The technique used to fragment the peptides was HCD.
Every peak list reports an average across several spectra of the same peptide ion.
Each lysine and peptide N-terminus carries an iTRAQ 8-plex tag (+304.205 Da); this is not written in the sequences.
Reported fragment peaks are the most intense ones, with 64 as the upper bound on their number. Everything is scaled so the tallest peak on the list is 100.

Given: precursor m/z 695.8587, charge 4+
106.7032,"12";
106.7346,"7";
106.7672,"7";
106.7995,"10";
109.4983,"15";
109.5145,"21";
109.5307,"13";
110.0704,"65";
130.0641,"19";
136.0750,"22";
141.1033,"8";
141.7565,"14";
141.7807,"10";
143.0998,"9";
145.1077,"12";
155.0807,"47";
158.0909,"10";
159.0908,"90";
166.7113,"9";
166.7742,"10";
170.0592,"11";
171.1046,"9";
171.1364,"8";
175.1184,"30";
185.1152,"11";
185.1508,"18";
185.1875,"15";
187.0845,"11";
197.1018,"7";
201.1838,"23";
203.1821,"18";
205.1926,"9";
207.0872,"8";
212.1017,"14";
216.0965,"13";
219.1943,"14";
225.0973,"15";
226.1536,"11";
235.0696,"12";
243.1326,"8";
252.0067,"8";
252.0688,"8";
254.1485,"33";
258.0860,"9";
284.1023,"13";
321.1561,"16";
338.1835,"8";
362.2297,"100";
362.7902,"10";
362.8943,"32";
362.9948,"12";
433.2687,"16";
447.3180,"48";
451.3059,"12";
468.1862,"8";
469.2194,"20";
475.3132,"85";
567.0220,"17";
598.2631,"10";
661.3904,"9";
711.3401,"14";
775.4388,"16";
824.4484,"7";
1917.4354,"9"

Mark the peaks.
175.1184 is y1 +R, 338.1835 is y2 +Y, 469.2194 is y3 +M, 598.2631 is y4 +E, 711.3401 is y5 +L, 824.4484 is y6 +I, 362.2297 is b1 +G, 475.3132 is b2 +I, 661.3904 is b3 +W, 775.4388 is b4 +N, 158.0909 is y1-17, 321.1561 is y2-17, 447.3180 is a2, 155.0807 is internal PG, 197.1018 is internal SH-28, 207.0872 is internal SH-18, 212.1017 is internal NP, 216.0965 is internal TN, 225.0973 is internal SH, 243.1326 is internal EI, 254.1485 is internal PGV, 468.1862 is internal SHNE, 110.0704 is Imm-H, 136.0750 is Imm-Y, 159.0908 is Imm-W

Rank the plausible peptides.
GIWNFTNPGVVSHNEILEMYR (99%)

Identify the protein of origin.
Trifunctional UDP-glucose 4,6-dehydratase/UDP-4-keto-6-deoxy-D-glucose 3,5-epimerase/UDP-4-keto-L-rhamnose-reductase RHM1 (RHM1, Q9SYM5), residues 589 to 609.

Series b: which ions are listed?
b1, b2, b3 and b4.

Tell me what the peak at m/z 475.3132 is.
Peak at m/z 475.3132, assigned b2: the first 2 residues (GI), charge 1+.

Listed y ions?
y1, y2, y3, y4, y5 and y6.